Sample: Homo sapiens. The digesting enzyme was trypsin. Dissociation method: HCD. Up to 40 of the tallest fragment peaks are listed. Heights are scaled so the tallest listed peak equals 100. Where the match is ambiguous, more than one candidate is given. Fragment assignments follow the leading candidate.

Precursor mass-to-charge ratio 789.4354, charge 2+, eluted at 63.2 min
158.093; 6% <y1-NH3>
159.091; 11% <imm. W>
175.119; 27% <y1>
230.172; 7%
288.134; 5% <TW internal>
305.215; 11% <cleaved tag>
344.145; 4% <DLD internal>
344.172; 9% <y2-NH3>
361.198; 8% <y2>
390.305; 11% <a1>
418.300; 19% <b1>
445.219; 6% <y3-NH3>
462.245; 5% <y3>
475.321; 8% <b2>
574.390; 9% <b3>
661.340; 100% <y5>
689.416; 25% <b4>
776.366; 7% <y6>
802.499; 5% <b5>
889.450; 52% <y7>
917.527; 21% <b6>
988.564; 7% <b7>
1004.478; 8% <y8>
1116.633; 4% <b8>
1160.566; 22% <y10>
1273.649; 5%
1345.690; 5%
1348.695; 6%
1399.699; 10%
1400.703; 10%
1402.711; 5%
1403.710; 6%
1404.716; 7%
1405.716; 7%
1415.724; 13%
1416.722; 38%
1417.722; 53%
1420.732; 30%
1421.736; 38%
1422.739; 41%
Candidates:
- (tmtpro)-LGVDLDAQTWR	99%
Theoretical neutral mass: 1576.8534 Da
Cleavages seen: 10 of 10
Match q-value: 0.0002
Organism: Homo sapiens
Measured neutral mass: 1576.856 Da
Order not fixed by the main ion series: none